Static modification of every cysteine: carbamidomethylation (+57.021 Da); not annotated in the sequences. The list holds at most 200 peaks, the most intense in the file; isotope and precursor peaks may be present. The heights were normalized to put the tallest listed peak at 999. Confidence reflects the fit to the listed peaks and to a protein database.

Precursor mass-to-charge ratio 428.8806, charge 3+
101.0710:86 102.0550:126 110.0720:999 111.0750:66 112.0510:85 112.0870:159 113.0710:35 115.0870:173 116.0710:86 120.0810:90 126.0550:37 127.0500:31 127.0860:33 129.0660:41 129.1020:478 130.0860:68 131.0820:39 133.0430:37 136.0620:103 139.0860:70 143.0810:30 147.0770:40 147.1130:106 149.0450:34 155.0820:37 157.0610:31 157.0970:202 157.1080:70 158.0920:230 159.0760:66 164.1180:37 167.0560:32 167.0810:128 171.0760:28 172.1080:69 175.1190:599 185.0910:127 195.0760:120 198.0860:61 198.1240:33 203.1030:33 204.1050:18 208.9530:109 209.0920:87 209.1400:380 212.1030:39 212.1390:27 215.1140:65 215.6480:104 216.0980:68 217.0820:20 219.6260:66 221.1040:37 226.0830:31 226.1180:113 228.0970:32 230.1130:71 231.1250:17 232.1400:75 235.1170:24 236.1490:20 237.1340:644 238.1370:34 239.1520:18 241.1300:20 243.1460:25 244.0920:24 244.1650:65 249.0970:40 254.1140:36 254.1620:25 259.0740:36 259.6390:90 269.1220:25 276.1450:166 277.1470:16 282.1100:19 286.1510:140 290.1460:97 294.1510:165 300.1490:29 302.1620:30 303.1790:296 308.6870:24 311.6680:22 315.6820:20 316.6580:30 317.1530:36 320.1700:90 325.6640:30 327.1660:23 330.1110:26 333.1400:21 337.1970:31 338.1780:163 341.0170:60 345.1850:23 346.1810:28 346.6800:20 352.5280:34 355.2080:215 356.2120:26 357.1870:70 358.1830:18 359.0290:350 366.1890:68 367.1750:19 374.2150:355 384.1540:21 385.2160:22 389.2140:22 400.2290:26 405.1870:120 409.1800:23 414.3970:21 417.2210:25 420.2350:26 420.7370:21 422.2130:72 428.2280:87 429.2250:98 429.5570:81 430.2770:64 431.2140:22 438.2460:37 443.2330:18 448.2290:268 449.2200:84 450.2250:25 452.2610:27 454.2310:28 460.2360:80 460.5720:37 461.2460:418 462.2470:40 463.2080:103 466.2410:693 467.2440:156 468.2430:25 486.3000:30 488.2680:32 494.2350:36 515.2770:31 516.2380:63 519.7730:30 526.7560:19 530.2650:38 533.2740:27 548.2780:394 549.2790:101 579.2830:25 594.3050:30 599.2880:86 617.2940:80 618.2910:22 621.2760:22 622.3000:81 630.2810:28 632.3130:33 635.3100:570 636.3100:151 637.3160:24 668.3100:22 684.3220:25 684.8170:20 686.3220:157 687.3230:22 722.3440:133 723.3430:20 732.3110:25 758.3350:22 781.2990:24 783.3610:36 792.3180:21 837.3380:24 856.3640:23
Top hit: HVTQPSSSSAAGR (firm)
Modifications: none | Elemental formula: C51H85N19O20 | Monoisotopic mass: 1283.6218 Da | Intensity explained: 58% | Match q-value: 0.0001 | From protein: Succinate dehydrogenase assembly factor 4, mitochondrial (NCU08416, Q7SC38) | Location: 80-92
Peaks accounted for:
175.1190	y1
232.1400	y2
303.1790	y3
374.2150	y4
461.2460	y5
231.1250	y5(2+)
548.2780	y6
635.3100	y7
722.3440	y8
237.1340	b2
338.1780	b3
466.2410	b4
325.6640	b6(2+)
157.1080	y1-H2O
158.0920	y1-NH3
215.1140	y2-NH3
286.1510	y3-NH3
357.1870	y4-NH3
443.2330	y5-H2O
530.2650	y6-H2O
617.2940	y7-H2O
516.2380	y11-NH3(2+)
320.1700	b3-H2O
448.2290	b4-H2O
632.3130	b6-H2O
316.6580	b6-H2O(2+)
317.1530	b6-NH3(2+)
209.1400	a2
438.2460	a4
115.0870	int(AA-CO)
129.0660	int(AG)
131.0820	int(SA-CO)
143.0810	int(AA)
157.0970	int(PS-CO)
159.0760	int(SA)
167.0810	int(PS-H2O)
185.0910	int(PS)
198.1240	int(QP-CO)
212.1030	int(TQ-H2O)
226.1180	int(QP)
230.1130	int(TQ)
327.1660	int(TQP)
333.1400	int(SSSA)
101.0710	imm. Q
110.0720	imm. H
112.0870	imm. R-NH3
111.0750	imm. H 13C
238.1370	b2 13C
462.2470	y5 13C
467.2440	b4 13C
468.2430	b4 13C2
549.2790	y6 13C
636.3100	y7 13C
637.3160	y7 13C2
723.3430	y8 13C

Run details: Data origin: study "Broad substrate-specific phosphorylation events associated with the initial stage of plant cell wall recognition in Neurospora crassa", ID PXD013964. The sample analysed here came from Neurospora crassa. Sample conditions: strain: FGSC 2489; genotype: wild type; medium: Vogel's salts, pre-grown on 2% sucrose; treatment: glucomannodextrins; dose: 2 mM; time: 2 minute. Proteolytic enzyme: trypsin. The measurements were made on Q Exactive.